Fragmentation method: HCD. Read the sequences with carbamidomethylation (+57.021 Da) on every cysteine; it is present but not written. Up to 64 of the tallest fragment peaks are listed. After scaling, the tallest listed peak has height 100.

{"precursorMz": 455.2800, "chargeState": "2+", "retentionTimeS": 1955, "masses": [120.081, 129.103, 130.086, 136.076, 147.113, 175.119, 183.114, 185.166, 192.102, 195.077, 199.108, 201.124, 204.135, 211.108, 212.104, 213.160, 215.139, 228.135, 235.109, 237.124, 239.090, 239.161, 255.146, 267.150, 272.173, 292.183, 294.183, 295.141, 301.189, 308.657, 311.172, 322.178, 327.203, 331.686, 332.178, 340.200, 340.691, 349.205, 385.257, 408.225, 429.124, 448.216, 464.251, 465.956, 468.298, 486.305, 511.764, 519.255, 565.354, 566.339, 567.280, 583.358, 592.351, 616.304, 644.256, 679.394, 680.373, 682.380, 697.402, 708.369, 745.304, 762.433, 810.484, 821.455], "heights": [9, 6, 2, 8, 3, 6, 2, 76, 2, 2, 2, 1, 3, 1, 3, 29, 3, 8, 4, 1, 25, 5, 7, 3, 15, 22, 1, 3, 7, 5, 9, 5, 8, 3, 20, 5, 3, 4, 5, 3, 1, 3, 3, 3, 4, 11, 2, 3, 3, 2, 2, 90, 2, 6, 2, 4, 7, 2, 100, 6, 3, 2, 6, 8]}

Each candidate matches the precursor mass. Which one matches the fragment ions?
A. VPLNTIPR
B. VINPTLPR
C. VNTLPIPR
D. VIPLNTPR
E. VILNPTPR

Pick B, VINPTLPR. Matched b and y fragment ions: 5 for A, 11 for B, 4 for C, 6 for D and 6 for E.

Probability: 99%
Labelled peaks: 175.119: y1, 185.166: a2, 199.108: int. PT, 212.104: int. NP, 213.160: b2, 215.139: int. TL, 228.135: int. IN, 255.146: y2-NH3, 272.173: y2, 292.183: y5++, 327.203: b3, 340.200: y6-H2O++, 340.691: y6-NH3++, 349.205: y6++, 385.257: y3, 468.298: y4-H2O, 486.305: y4, 583.358: y5, 679.394: y6-H2O, 680.373: y6-NH3, 697.402: y6, 810.484: y7